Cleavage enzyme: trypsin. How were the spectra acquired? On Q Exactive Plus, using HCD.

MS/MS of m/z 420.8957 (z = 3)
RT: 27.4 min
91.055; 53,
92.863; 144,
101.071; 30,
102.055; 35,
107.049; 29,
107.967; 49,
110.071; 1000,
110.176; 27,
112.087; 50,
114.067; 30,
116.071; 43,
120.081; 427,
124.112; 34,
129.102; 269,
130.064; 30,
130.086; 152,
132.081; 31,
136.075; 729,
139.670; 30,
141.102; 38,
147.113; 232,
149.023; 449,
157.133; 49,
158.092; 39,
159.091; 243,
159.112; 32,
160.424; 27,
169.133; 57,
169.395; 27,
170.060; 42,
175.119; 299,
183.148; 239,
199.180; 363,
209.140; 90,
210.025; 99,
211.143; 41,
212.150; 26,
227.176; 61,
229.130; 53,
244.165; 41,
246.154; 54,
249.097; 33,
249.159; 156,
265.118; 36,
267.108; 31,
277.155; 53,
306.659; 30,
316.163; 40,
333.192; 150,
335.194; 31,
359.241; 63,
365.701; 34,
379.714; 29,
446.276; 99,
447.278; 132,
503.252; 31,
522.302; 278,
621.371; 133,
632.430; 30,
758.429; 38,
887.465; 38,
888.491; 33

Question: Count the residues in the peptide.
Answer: Length: 10 residues.

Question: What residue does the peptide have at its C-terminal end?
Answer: Arginine (R).

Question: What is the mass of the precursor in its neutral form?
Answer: (m/z − 1.00728) × 3 = 1259.665 Da.

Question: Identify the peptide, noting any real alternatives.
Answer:
  PLYEHVYLAR (0.99)

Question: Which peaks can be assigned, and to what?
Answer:
Imm-E	102.06
Imm-H	110.07
Imm-R-NH3	112.09
Imm-Y	136.08
y1-NH3	158.09
y1	175.12
a2	183.15
b2	211.14
y2-NH3	229.13
y2	246.15
int(EH-H2O)	249.10
int(LY-CO)	249.16
int(EH)	267.11
int(LY)	277.16
y3	359.24
y6++	379.71
b4	503.25
y4	522.30
y5	621.37
y6	758.43
y7	887.47

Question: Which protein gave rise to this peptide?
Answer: Small ribosomal subunit protein bS6 (rpsF, A0A3G8M8W6, Methylocystis rosea), residues 2 to 11.

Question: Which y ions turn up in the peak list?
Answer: y1, y2, y3, y4, y5, y6 and y7.

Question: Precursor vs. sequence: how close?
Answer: That is an error of -0.8 ppm, since the calculated m/z is 420.8960.